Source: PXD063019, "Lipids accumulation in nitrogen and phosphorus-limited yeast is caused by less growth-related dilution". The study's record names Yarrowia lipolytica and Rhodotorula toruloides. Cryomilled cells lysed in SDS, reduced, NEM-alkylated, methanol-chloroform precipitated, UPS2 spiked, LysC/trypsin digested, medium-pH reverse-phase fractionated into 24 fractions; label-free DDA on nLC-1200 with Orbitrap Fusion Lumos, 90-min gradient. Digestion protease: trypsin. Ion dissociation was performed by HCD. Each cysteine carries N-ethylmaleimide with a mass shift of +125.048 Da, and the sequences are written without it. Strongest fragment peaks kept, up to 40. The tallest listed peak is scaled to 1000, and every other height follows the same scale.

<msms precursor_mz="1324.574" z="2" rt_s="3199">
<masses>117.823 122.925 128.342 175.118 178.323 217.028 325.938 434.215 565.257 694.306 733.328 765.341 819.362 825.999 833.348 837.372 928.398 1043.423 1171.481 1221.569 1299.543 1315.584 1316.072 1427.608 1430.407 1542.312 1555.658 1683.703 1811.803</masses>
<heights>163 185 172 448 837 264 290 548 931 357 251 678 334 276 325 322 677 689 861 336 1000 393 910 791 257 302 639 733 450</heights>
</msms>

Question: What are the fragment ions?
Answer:
m/z 175.12: y1
m/z 434.22: y3
m/z 565.26: y4
m/z 694.31: y5
m/z 765.34: y6
m/z 928.40: y7
m/z 1043.42: y8
m/z 1171.48: y9
m/z 1299.54: y10
m/z 1427.61: y11
m/z 1555.66: y12
m/z 1683.70: y13
m/z 1811.80: y14
m/z 837.37: b10
m/z 1221.57: b13
m/z 833.35: y13-H2O²⁺
m/z 819.36: b10-H2O
m/z 1315.58: prec-H2O²⁺
m/z 1316.07: prec-NH3²⁺

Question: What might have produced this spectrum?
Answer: SGGAGGSYSLQQQQQQDYAEMMQR
P(correct): 99%

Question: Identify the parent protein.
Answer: RHTO0S12e05864g1_1 (RHTO0S_12e05864g, A0A061B9E5, Rhodotorula toruloides), residues 432 to 455 (other genes whose proteins hold it: 2).

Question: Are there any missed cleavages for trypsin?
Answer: No, none.